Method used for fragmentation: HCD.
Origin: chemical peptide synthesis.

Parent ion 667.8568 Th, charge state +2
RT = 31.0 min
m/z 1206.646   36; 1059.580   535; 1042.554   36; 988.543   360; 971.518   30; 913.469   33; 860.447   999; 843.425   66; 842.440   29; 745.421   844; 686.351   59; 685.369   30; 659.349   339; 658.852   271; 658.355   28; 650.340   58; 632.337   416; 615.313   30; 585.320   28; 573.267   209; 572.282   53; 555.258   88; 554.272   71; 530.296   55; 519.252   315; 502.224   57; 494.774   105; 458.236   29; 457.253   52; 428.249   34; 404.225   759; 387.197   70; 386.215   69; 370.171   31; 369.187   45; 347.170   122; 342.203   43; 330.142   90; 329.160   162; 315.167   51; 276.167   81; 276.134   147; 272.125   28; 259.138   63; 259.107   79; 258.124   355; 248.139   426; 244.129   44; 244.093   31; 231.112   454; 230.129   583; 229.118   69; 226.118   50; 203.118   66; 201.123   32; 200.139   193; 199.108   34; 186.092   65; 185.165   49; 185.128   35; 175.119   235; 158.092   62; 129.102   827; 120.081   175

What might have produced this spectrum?
QFAKDLLDQTR (prob. 99%)

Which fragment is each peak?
{"120.08": "immonium F", "158.09": "y1-NH3", "175.12": "y1", "200.14": "int(AK)", "201.12": "int(DL-CO)", "229.12": "int(DL)", "244.09": "int(DQ)", "244.13": "int(KD)", "248.14": "a2", "258.12": "b2-H2O", "259.11": "b2-NH3", "259.14": "y2-NH3", "276.13": "b2", "276.17": "y2", "315.17": "int(AKD)", "329.16": "b3-H2O", "330.14": "b3-NH3", "342.20": "int(DLL)", "347.17": "b3", "386.22": "y3-H2O", "387.20": "y3-NH3", "404.23": "y3", "428.25": "int(AKDL)", "457.25": "b4-H2O", "458.24": "b4-NH3", "494.77": "y8++", "502.22": "y4-NH3", "519.25": "y4", "530.30": "y9++", "572.28": "b5-H2O", "573.27": "b5-NH3", "615.31": "y5-NH3", "632.34": "y5", "658.85": "precursor-H2O++", "659.35": "precursor-NH3++", "685.37": "b6-H2O", "686.35": "b6-NH3", "745.42": "y6", "842.44": "y7-H2O", "843.43": "y7-NH3", "860.45": "y7", "971.52": "y8-NH3", "988.54": "y8", "1042.55": "y9-NH3", "1059.58": "y9", "1206.65": "y10"}

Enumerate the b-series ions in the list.
b2 and b3.

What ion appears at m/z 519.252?
m/z 519.252 represents y4, namely the last 4 residues (DQTR), charge 1+.

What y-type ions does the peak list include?
y1, y2, y3, y4, y5, y6, y7, y8, y9 and y10.

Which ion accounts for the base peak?
The annotation at m/z 860.447 is y7, which stands for the last 7 residues (DLLDQTR), charge 1+.